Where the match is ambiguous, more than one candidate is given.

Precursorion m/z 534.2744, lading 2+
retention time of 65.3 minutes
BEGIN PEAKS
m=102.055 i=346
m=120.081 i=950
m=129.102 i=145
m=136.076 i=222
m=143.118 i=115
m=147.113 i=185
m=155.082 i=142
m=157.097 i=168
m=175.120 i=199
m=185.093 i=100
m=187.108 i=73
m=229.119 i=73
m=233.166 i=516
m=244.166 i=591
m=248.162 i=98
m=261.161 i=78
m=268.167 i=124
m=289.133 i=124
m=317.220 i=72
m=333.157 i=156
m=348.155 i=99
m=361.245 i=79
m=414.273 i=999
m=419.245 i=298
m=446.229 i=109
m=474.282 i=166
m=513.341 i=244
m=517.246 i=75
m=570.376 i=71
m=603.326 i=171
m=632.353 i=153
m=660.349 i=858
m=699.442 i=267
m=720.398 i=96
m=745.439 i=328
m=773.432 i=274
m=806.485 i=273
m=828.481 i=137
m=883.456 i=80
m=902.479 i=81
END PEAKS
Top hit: SPYFITDPK
Posterior probability: 95%
Modified residues: none
Protein match: Heat shock protein 60, mitochondrial (HSP60, P19882)
Location: 222-230
Order taken from the database: S1-P2, F4-D7
Fragment matches:
  120.081 immonium F
  244.166 y2
  136.076 immonium Y
  147.113 y1
  157.097 a2
  129.102 y1-H2O
  185.093 b2
  348.155 b3
  720.398 y6
  883.456 y7

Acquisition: This sample is of Saccharomyces cerevisiae origin. Percoll-gradient purified mitochondria from YPGlyA-grown cells, guanidine lysis, acetone precipitation, tryptic digestion; Evosep One with Orbitrap Exploris 480, DDA positive mode; searches include phosphoadenosine (HKSTY) and phosphorylation variable modifications. Experimental condition: material: mitochondria; genotype: fmp40 deletion; method: Orbitrap Exploris 480, DDA positive mode. Proteolytic enzyme: trypsin. Fragmentation type: HCD.